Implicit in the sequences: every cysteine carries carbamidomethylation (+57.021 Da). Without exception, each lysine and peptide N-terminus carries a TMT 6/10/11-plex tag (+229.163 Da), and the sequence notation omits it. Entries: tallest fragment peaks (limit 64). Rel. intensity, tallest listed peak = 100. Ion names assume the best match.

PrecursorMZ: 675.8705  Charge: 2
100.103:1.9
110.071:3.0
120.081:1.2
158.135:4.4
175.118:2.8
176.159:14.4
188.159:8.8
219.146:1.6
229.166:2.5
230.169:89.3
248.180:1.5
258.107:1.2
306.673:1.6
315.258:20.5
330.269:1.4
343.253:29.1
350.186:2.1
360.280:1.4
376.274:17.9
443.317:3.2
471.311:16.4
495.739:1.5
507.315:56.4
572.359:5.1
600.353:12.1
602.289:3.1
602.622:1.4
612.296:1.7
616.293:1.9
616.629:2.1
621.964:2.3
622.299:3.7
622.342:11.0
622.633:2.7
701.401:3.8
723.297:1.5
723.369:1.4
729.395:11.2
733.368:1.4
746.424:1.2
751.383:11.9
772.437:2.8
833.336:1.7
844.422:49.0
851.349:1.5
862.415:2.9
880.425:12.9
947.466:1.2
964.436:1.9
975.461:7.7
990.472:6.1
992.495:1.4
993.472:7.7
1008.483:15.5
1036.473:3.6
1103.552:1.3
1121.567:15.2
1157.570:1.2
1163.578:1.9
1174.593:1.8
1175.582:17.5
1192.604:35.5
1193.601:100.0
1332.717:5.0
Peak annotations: tag ion (230.169); internal-QE (258.107); a1 (315.258); b1 (343.253); y1 (376.274); a2 (443.317); b2 (471.311); y6-H2O++ (495.739); y2 (507.315); a3 (572.359); b3 (600.353); y3 (622.342); a4 (701.401); b4 (729.395); y4-H2O (733.368); y4 (751.383); b5 (844.422); y5-H2O (862.415); y5 (880.425); a6 (947.466); b6 (975.461); y6-H2O (990.472); y6 (1008.483)
Proposed sequence: LQEEDMK, probability 99%
Modified residues: only the fixed ones | Calculated monoisotopic mass: 1349.7266 Da | Error: -0.1 ppm | Matched intensity: 59% | Bonds covered: 6 of 6 | Precursor neutral mass: 1349.726 Da | Residues the ladder does not order: none

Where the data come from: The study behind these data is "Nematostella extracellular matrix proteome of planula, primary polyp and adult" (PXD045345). Source organism: Nematostella vectensis. Sample conditions: material: decellularized mesoglea (extracellular matrix). Digestion protease: trypsin. Data acquired on Q Exactive.